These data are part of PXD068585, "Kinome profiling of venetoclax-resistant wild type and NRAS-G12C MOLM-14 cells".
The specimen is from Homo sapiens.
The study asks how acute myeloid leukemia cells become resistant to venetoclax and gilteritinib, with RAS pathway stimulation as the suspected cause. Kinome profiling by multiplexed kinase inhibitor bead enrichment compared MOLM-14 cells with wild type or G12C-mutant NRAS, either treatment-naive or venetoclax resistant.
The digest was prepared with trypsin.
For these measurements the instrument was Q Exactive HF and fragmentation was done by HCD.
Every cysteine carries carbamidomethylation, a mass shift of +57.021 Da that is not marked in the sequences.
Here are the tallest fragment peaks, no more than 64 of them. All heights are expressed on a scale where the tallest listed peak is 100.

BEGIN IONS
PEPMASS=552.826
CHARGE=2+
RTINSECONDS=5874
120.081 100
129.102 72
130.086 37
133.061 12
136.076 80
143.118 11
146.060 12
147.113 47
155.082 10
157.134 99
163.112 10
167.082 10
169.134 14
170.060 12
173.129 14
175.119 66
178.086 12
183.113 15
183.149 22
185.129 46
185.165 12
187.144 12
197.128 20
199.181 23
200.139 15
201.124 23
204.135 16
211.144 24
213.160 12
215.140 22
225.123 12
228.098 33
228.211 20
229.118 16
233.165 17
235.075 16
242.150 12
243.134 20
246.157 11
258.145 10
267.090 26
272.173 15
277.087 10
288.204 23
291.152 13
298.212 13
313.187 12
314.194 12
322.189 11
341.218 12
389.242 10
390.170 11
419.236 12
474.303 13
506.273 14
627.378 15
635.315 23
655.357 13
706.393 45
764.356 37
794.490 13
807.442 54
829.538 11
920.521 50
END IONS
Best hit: AILTTMLVSR (0.99)
Theoretical neutral mass: 1103.6373 Da
Matched intensity: 25%
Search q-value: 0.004
Protein match: Calcium/calmodulin-dependent protein kinase type II subunit gamma (CAMK2G, Q13555)
Position in protein: 303-312
Neutral mass: 1103.637 Da
Termini: one end was not made by the enzyme
Residues the ladder does not order: A1-I2, T5-M6, L7-S9
Identified fragments: [(175.12, "y1"), (474.30, "y4"), (706.39, "y6"), (807.44, "y7"), (920.52, "y8"), (185.13, "b2"), (298.21, "b3"), (157.13, "a2")]